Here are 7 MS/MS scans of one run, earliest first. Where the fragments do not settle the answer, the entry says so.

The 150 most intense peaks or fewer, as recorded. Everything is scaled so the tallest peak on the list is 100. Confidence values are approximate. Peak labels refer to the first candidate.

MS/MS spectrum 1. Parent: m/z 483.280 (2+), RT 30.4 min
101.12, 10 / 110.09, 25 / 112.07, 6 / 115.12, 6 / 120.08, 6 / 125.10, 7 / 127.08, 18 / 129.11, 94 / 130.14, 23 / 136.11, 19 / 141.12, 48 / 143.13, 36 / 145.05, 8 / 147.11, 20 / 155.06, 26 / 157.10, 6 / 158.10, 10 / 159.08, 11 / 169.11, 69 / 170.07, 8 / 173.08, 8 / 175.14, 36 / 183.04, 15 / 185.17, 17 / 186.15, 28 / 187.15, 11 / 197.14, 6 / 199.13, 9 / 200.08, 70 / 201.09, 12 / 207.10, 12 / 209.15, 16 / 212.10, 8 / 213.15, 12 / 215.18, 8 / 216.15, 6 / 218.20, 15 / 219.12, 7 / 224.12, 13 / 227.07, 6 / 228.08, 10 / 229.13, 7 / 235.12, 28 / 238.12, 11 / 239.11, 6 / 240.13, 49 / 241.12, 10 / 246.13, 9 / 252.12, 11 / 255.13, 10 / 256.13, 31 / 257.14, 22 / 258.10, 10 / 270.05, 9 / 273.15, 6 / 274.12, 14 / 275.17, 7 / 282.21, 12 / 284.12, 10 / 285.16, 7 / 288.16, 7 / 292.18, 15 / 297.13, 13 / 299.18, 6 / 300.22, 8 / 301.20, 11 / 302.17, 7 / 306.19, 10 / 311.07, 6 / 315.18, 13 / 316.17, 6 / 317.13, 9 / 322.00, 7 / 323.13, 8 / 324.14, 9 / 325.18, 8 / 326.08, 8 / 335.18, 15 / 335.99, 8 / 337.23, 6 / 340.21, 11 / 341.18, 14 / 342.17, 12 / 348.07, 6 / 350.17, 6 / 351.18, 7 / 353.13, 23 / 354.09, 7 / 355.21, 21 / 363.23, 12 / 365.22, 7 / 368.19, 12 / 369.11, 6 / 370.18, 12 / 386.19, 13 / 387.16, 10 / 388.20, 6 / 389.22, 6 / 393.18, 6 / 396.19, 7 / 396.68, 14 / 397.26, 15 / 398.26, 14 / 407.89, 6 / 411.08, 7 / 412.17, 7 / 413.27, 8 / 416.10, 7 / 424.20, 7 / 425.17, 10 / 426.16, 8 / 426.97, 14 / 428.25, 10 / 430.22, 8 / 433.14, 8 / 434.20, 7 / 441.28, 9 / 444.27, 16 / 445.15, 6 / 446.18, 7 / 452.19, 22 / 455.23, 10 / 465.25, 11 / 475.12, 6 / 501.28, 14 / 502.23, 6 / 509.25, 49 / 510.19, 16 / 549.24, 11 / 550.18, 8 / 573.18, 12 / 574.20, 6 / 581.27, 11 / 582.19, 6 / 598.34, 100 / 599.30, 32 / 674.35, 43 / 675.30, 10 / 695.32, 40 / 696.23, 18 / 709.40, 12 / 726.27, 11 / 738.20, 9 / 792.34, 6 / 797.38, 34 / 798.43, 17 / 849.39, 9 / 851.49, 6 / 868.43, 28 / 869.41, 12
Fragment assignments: y1+ at 175.14; y2+ at 246.13; y3+ at 317.13; y4+ at 430.22; y5+ at 501.28; y6+ at 598.34; y8+ at 797.38; y9+ at 868.43; b2+ at 169.11; b3+ at 240.13; b4+ at 368.19; b5+ at 465.25; y1-H2O+ at 157.10; y1-NH3+ at 158.10; y3-H2O+ at 299.18; y4-NH3+ at 413.27; y7-NH3+ at 709.40; y9-NH3+ at 851.49; b4-H2O+ at 350.17; b4-NH3+ at 351.18; a2+ at 141.12; a3+ at 212.10; a4+ at 340.21; y5+ 13C at 502.23; y6+ 13C at 599.30; y8+ 13C at 798.43; y9+ 13C at 869.41
Hits:
#1 PAAQPALAAR	confident, 99%
Molecular formula: C42H72N14O12
Theoretical neutral mass: 964.5454 Da
Matched intensity: 26%
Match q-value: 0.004

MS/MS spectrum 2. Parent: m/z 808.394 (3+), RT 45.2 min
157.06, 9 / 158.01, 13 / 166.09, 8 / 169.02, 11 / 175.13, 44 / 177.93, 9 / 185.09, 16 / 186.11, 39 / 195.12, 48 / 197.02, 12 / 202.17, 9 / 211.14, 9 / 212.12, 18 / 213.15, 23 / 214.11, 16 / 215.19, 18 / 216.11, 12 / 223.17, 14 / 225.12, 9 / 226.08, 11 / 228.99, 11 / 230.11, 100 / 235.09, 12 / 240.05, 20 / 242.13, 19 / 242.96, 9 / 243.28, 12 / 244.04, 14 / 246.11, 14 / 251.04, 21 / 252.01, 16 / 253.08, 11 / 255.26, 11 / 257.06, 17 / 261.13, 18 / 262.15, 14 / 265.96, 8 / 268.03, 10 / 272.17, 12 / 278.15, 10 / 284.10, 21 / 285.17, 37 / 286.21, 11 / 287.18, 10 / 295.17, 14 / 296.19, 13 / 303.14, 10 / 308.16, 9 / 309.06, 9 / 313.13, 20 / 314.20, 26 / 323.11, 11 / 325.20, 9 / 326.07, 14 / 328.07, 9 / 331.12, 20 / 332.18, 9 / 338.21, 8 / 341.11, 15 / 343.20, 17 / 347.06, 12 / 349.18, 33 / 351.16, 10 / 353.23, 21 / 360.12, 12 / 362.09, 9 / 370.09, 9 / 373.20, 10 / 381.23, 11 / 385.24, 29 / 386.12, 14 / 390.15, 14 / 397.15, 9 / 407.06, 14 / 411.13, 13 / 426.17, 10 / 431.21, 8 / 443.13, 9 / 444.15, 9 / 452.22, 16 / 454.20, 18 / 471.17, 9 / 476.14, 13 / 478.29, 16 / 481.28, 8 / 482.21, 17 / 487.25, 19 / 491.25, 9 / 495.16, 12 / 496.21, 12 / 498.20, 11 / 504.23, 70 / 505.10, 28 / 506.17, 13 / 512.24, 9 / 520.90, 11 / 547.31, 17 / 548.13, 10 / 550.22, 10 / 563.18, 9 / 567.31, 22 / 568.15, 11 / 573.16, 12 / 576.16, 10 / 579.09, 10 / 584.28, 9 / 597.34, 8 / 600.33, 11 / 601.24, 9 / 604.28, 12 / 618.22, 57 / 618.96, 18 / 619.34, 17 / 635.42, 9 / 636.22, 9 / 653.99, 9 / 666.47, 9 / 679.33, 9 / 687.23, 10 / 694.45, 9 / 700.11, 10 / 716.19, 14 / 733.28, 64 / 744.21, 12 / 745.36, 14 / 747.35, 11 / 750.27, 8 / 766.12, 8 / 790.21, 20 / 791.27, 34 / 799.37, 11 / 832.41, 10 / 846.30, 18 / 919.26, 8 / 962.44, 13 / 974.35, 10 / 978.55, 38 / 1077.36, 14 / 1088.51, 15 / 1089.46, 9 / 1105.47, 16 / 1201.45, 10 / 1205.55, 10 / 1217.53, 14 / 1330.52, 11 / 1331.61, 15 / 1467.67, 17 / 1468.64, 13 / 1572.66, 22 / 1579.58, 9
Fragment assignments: y1+ at 175.13; y2+ at 303.14; y3+ at 390.15; y4+ at 504.23; y5+ at 618.22; y6+ at 733.28; y7+ at 846.30; y8+ at 974.35; y9+ at 1088.51; y10+ at 1217.53; y11+ at 1330.52; y12+ at 1467.67; b2+ at 230.11; b3+ at 331.12; b9++ at 547.31; y1-H2O+ at 157.06; y2-H2O+ at 285.17; y3-NH3+ at 373.20; y4-NH3+ at 487.25; b2-H2O+ at 212.12; b3-H2O+ at 313.13; y4+ 13C at 505.10; y9+ 13C at 1089.46; y12+ 13C at 1468.64
Hits:
#1 TQTQLQQQHLENQIN[+0.9840]NNSQR	likely, 65%
#2 TQTQLQQQHLENQINN[+0.9840]NSQR	unlikely, 20%
#3 TQTQLQQQHLENQINNN[+0.9840]SQR	unlikely, 10%

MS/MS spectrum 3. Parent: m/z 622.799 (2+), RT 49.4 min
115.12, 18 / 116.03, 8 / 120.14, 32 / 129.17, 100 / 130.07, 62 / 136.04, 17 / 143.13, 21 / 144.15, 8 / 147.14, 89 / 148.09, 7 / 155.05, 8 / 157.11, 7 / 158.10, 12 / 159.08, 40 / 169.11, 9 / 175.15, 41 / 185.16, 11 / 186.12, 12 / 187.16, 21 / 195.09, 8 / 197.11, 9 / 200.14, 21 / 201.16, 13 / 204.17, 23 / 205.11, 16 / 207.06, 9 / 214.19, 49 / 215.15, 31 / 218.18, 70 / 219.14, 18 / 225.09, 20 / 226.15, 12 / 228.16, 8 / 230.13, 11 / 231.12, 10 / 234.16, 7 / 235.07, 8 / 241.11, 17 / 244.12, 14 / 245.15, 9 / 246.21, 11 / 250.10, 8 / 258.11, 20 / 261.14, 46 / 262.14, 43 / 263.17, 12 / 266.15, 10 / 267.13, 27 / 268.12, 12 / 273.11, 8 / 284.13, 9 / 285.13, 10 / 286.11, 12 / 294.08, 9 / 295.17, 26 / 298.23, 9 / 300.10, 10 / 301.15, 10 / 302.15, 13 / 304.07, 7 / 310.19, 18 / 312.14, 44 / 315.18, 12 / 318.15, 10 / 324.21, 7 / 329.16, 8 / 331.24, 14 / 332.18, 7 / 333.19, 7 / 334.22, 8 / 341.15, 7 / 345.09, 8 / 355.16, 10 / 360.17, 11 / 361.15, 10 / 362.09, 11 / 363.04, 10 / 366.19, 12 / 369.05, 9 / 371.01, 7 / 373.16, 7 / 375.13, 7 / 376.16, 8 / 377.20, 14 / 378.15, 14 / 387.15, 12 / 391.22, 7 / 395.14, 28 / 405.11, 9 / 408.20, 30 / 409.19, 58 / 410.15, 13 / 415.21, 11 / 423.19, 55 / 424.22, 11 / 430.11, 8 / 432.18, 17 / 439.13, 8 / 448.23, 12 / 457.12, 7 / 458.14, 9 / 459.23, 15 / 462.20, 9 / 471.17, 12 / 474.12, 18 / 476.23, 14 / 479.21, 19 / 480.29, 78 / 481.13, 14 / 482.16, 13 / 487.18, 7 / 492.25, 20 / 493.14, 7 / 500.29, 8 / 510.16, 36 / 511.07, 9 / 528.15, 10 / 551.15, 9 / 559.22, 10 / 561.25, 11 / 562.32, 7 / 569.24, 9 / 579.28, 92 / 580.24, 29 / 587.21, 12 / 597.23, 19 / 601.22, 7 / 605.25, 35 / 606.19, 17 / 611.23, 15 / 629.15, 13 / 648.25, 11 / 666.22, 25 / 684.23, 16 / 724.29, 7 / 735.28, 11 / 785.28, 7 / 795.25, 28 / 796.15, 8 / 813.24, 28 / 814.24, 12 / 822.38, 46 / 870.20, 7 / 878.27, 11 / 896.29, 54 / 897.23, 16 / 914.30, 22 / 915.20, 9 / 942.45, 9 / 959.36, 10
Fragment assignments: y1+ at 147.14; y2+ at 218.18; y3+ at 331.24; y4+ at 432.18; y5+ at 561.25; y6+ at 648.25; y7+ at 735.28; y8+ at 822.38; y9++ at 480.29; b2+ at 286.11; b3+ at 423.19; b4+ at 510.16; b5+ at 597.23; b6+ at 684.23; b7+ at 813.24; b8+ at 914.30; y1-H2O+ at 129.17; y2-H2O+ at 200.14; y4-NH3+ at 415.21; y9-NH3+ at 942.45; b3-H2O+ at 405.11; b4-H2O+ at 492.25; b6-H2O+ at 666.22; b7-H2O+ at 795.25; b8-H2O+ at 896.29; a2+ at 258.11; a3+ at 395.14; a7+ at 785.28; immonium W at 159.08; b3+ 13C at 424.22; b4+ 13C at 511.07; b7-H2O+ 13C at 796.15; b7+ 13C at 814.24; b8-H2O+ 13C at 897.23; b8+ 13C at 915.20
Hits:
#1 [+27.9949]-AWHSSSETIAK	probable, 90%
Molecular formula: C54H81N15O19
Theoretical neutral mass: 1243.5833 Da
Matched intensity: 36%
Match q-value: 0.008

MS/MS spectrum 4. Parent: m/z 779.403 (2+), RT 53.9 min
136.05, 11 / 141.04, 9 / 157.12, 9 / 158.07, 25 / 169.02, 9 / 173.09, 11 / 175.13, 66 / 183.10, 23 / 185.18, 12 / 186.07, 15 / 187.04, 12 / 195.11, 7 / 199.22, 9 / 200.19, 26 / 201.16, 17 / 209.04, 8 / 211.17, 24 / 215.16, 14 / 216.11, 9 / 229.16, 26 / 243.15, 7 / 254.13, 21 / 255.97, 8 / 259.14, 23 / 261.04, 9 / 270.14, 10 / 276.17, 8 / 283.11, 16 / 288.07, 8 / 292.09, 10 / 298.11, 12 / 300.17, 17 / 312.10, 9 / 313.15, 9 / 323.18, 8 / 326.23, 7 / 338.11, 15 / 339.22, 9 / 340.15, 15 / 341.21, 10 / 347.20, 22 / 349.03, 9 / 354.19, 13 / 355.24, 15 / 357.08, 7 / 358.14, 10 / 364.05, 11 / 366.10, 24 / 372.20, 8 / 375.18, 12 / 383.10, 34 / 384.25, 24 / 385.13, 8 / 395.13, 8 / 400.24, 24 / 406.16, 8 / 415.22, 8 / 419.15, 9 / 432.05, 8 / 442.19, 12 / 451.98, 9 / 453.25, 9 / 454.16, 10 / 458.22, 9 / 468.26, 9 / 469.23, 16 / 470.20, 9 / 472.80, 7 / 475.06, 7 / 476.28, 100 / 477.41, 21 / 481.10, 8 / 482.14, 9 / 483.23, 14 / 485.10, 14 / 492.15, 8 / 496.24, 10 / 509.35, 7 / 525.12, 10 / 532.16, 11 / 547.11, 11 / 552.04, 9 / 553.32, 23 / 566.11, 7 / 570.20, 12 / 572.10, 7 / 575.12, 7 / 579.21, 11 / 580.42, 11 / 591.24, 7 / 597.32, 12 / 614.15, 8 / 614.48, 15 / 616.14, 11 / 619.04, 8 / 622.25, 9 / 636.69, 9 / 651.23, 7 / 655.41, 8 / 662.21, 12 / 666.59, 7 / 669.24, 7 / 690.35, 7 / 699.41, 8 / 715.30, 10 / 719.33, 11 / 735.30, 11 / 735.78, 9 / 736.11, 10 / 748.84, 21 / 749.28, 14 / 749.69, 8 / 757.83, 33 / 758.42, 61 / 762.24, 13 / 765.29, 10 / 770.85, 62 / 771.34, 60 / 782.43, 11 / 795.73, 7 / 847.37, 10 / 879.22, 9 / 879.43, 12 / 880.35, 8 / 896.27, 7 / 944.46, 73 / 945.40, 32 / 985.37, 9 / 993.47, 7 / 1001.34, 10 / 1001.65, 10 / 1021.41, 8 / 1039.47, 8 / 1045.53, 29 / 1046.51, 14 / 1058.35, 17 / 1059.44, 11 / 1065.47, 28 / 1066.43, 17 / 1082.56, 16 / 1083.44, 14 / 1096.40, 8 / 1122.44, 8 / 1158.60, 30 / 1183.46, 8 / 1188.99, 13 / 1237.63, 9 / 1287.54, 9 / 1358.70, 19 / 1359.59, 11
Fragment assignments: y1+ at 175.13; y2+ at 276.17; y3+ at 375.18; y4+ at 476.28; y5+ at 591.24; y6+ at 662.21; y8+ at 847.37; y9+ at 944.46; y9++ at 472.80; y10+ at 1045.53; y11+ at 1158.60; y13+ at 1358.70; b1+ at 200.19; b3+ at 400.24; b7+ at 782.43; b10+ at 1082.56; y1-H2O+ at 157.12; y1-NH3+ at 158.07; y2-NH3+ at 259.14; y8-H2O++ at 415.22; b2-NH3+ at 254.13; b3-NH3+ at 383.10; b4-NH3+ at 496.24; b5-NH3+ at 597.32; b8-NH3+ at 879.43; b10-NH3+ at 1065.47; a2+ at 243.15; a3+ at 372.20; precursor-H2O++ at 770.85; precursor-NH3++ at 771.34; y4+ 13C at 477.41; b8-NH3+ 13C at 880.35; y9+ 13C at 945.40; y10+ 13C at 1046.51; b10-NH3+ 13C at 1066.43; b10+ 13C at 1083.44; y13+ 13C at 1359.59
Hits:
#1 [+43.0058]-RAEITPANADTVTR	probable, 90%
Molecular formula: C63H108N22O24
Theoretical neutral mass: 1556.7907 Da
Matched intensity: 40%
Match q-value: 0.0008

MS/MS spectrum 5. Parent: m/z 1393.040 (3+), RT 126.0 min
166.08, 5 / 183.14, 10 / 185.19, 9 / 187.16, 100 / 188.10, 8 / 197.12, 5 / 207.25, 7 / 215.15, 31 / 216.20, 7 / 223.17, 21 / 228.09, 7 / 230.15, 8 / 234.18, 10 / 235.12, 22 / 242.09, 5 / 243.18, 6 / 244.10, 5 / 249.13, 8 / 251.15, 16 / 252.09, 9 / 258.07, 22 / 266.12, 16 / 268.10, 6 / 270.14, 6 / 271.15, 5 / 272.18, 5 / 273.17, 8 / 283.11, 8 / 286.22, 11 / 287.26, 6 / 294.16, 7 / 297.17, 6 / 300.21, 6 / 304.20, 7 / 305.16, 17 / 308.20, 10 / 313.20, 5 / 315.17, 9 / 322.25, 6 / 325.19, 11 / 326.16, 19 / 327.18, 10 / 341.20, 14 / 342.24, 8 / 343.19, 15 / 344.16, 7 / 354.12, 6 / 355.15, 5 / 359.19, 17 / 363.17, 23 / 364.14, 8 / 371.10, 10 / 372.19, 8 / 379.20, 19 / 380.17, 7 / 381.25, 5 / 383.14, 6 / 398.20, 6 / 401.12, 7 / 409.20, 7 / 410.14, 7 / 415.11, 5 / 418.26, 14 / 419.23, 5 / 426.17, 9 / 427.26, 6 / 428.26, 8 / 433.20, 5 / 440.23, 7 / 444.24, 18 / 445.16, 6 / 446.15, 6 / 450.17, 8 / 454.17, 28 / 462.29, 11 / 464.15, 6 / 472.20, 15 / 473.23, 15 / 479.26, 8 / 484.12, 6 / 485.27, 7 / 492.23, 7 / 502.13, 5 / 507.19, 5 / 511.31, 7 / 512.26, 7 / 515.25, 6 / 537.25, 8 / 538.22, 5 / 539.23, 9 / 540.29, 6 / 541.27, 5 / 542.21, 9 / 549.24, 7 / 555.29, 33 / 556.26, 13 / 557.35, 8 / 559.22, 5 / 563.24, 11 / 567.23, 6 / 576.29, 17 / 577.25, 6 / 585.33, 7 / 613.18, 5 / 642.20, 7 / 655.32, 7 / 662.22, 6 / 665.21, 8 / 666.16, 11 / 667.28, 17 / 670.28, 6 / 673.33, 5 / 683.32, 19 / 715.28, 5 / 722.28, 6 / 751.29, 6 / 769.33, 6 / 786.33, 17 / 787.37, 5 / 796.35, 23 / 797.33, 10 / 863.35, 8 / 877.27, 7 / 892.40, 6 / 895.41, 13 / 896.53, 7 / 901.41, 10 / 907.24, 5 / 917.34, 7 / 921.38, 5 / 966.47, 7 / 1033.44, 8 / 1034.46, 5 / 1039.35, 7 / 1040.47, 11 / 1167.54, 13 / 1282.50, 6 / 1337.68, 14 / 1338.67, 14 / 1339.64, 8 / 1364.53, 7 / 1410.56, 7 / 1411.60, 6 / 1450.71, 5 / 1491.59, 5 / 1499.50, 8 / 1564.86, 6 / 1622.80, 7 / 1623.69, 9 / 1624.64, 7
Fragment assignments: y2+ at 234.18; y3+ at 305.16; y4+ at 418.26; y5+ at 555.29; y6+ at 683.32; y7+ at 796.35; y8+ at 895.41; y11+ at 1167.54; y13+ at 1337.68; y14+ at 1450.71; b2+ at 215.15; b3+ at 286.22; b4+ at 343.19; b5+ at 472.20; b6+ at 585.33; b13+ at 1282.50; b16+ at 1623.69; y5-H2O+ at 537.25; b2-H2O+ at 197.12; b3-H2O+ at 268.10; b4-H2O+ at 325.19; b5-H2O+ at 454.17; a2+ at 187.16; a3+ at 258.07; a4+ at 315.17; a5+ at 444.24; y4+ 13C at 419.23; y5+ 13C at 556.26; y7+ 13C at 797.33; y8+ 13C at 896.53; y13+ 13C at 1338.67; b16+ 13C at 1624.64
Hits:
#1 TIAGEIGSSTMPHKVNPIDFENSEGNLGLSNAVLQHLASK with an M+1 precursor	probable, 85%
Molecular formula: C180H291N51O61S
Theoretical neutral mass: 4175.0957 Da
Matched intensity: 35%
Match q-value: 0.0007

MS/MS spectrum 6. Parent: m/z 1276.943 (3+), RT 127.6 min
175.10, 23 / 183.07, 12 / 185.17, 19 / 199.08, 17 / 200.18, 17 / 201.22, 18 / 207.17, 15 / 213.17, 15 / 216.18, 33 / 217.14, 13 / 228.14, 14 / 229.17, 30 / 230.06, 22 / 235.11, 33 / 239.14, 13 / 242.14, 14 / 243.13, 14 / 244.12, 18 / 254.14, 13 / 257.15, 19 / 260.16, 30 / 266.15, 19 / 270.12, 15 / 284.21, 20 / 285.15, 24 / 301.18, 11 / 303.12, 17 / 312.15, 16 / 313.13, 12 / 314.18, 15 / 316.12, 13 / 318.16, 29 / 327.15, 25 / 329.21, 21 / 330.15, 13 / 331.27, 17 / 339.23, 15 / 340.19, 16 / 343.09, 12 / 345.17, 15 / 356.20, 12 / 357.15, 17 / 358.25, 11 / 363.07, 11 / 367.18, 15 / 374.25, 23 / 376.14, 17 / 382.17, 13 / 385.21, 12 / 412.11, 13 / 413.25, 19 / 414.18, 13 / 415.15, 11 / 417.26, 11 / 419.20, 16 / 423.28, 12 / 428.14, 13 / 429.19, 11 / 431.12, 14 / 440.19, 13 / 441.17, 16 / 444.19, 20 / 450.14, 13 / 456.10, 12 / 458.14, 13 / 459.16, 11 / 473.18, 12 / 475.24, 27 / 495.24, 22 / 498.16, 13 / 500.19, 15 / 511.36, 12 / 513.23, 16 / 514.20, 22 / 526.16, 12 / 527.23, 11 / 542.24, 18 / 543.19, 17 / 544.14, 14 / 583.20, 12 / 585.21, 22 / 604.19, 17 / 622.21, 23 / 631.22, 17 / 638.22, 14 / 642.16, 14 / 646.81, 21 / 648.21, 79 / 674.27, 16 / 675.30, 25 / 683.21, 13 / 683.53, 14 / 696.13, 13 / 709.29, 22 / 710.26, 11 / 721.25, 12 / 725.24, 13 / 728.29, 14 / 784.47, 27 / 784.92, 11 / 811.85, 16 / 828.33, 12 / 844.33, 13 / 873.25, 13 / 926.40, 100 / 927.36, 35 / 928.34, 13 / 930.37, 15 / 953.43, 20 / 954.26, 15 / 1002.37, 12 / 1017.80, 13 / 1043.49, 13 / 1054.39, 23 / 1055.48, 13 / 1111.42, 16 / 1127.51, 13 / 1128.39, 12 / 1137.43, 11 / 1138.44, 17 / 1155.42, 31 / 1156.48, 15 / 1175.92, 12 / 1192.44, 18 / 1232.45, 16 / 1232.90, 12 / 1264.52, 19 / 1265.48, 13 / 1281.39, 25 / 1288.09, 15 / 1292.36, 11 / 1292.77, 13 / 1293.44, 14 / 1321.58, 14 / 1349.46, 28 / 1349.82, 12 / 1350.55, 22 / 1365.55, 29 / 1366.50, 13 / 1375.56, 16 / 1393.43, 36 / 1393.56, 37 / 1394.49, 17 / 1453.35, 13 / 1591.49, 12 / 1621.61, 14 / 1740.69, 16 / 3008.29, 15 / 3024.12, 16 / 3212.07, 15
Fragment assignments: y2+ at 260.16; y3+ at 374.25; y4+ at 475.24; y5+ at 622.21; y6+ at 709.29; b3+ at 419.20; b5+ at 648.21; b7+ at 926.40; b8+ at 1054.39; b9+ at 1155.42; b10+ at 1292.36; b10++ at 646.81; b11+ at 1393.56; b13+ at 1621.61; b19++ at 1175.92; b20++ at 1232.45; y2-H2O+ at 242.14; y3-H2O+ at 356.20; y3-NH3+ at 357.15; b5-NH3+ at 631.22; b11-H2O+ at 1375.56; a2+ at 235.11; a10+ at 1264.52; a11+ at 1365.55; a14+ at 1740.69; b9-H2O+ or y29+++ at 1137.43; b9-NH3+ or b18-H2O++ at 1138.44; y6+ 13C at 710.26; b7+ 13C at 927.36; b8+ 13C at 1055.48; b9+ 13C at 1156.48; b11+ 13C at 1394.49
Hits:
#1 VYRNDYDQTHTPMFHQMEGLIVDTNISFTNLK with an M+1 precursor	probable, 90%
#2 VYRNDYDQTHTPMFHQMEGLIVDTN[+0.9840]ISFTNLK	unlikely, 5%
Molecular formula: C169H255N45O53S2
Theoretical neutral mass: 3826.8083 Da
Matched intensity: 29%
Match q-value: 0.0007

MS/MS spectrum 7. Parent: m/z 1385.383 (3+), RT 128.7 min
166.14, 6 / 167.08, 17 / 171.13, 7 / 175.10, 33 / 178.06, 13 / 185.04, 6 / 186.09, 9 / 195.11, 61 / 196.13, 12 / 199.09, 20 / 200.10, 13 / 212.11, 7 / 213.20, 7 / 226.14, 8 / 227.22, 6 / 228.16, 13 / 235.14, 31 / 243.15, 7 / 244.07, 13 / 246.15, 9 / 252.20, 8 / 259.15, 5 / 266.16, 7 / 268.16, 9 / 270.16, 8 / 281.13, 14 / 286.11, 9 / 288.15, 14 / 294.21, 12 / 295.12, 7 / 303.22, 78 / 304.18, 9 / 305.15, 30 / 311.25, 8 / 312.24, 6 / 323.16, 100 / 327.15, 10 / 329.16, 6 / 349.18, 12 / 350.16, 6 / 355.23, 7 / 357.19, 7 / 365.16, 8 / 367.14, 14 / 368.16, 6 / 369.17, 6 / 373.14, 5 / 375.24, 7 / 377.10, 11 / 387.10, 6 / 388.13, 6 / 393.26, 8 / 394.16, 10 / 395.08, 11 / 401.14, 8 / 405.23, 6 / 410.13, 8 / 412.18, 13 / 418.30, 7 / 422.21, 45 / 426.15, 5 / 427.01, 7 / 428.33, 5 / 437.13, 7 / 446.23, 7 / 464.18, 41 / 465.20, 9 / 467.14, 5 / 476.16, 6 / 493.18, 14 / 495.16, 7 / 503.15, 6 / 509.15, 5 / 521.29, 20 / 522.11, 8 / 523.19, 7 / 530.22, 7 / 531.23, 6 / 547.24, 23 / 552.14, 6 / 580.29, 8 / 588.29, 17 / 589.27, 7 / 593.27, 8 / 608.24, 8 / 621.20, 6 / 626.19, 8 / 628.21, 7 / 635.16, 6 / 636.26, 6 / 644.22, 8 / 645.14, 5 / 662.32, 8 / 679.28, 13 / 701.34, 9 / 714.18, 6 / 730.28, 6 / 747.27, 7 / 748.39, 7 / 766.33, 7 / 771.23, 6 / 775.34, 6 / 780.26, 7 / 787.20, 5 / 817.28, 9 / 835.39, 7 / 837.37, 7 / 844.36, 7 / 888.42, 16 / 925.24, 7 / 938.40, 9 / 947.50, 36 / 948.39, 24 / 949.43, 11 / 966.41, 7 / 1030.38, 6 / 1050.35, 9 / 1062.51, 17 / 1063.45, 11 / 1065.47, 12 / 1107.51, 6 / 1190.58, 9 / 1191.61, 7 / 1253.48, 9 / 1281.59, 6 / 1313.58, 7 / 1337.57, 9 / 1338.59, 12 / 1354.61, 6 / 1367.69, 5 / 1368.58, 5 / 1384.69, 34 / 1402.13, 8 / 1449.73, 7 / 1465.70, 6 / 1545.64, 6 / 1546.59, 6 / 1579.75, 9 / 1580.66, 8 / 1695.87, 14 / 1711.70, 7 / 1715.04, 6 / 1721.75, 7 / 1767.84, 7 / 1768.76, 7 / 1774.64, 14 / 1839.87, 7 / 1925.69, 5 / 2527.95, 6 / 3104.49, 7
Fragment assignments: y1+ at 175.10; y2+ at 303.22; y3+ at 418.30; y4++ at 266.16; y5+ at 588.29; y6+ at 701.34; y8+ at 947.50; y9+ at 1062.51; y10+ at 1190.58; y12+ at 1465.70; y13+ at 1579.75; y15+ at 1767.84; b2+ at 195.11; b3+ at 323.16; b4+ at 422.21; b5+ at 521.29; b7+ at 679.28; b8+ at 766.33; b10+ at 966.41; b11+ at 1065.47; b18+ at 1839.87; b20++ at 1050.35; y3-NH3+ at 401.14; b3-H2O+ at 305.15; b4-NH3+ at 405.23; b7-NH3+ at 662.32; b8-H2O+ at 748.39; b9-H2O+ at 835.39; b13-H2O+ at 1281.59; b33-H2O++ at 1774.64; a2+ at 167.08; a4+ at 394.16; b5+ 13C at 522.11; y5+ 13C at 589.27; y8+ 13C at 948.39; y9+ 13C at 1063.45; y10+ 13C at 1191.61; y13+ 13C at 1580.66; y15+ 13C at 1768.76
Hits:
#1 GHQVVASSSLVPHNDPTLLFTNAGMNQFKDVFLGLDKR with an M+1 precursor	probable, 95%
Molecular formula: C185H290N52O55S
Theoretical neutral mass: 4152.1215 Da
Matched intensity: 42%
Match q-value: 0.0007

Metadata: Source species: Escherichia coli. The study compares the proteome of an ancestral methanol-dependent Escherichia coli strain (BW25113 ΔfrmA ΔtpiA expressing mdh, hps and phi) grown on methanol plus pyruvate with that of an evolved synthetic methylotroph grown on methanol alone. Five biological replicate cultures per strain were harvested at mid-exponential phase and analysed by label-free proteomics. Experimental condition: material: cells. The protease here was trypsin. Spectra were acquired on Orbitrap Fusion Lumos. Fragment masses are of low resolution, good to about 0.5 m/z.